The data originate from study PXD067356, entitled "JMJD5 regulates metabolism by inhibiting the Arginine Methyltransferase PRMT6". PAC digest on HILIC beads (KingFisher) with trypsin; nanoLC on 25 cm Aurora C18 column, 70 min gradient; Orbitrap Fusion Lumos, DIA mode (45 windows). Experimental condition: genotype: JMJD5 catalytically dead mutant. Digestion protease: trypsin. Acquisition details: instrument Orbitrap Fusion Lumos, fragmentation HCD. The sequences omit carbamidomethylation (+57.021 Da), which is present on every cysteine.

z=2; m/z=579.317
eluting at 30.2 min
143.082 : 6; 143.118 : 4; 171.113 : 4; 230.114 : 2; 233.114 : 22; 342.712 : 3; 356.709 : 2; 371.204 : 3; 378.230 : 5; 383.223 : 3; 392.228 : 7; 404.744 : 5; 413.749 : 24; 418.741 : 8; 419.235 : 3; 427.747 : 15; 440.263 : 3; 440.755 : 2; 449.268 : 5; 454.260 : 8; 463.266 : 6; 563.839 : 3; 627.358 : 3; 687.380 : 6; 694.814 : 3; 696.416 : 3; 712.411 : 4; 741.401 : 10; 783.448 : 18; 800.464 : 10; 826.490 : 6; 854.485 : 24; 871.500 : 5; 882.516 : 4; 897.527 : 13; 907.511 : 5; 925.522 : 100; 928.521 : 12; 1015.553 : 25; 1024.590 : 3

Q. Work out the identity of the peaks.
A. b_2 (143.082) | int(AV-CO) (143.118) | int(AV) (171.113) | b_3 (230.114) | y_2 (233.114) | b_8++ (371.204) | b_9-H2O++ (418.741) | b_9-NH3++ (419.235) | b_9++ (427.747) | b_10-H2O++ (454.260) | b_10++ (463.266) | b_7 (627.358) | y_6 (687.380) | b_8 (741.401) | y_7 (800.464) | a_9 (826.490) | b_9 (854.485) | y_8 (871.500) | a_10 (897.527) | b_10-H2O (907.511) | b_10 (925.522) | y_9 (928.521) | y_10 (1015.553) | b_11 (1024.590)

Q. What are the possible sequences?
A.
- AASGALRNLAVD: confident, 99%

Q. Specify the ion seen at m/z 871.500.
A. The ion observed at m/z 871.500 is y_8. It represents the last 8 residues (ALRNLAVD), charge 1+.

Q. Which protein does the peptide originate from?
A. Catenin delta-1 (CTNND1, O60716, Homo sapiens), residues 729 to 740; number of other genes with the same peptide: 2.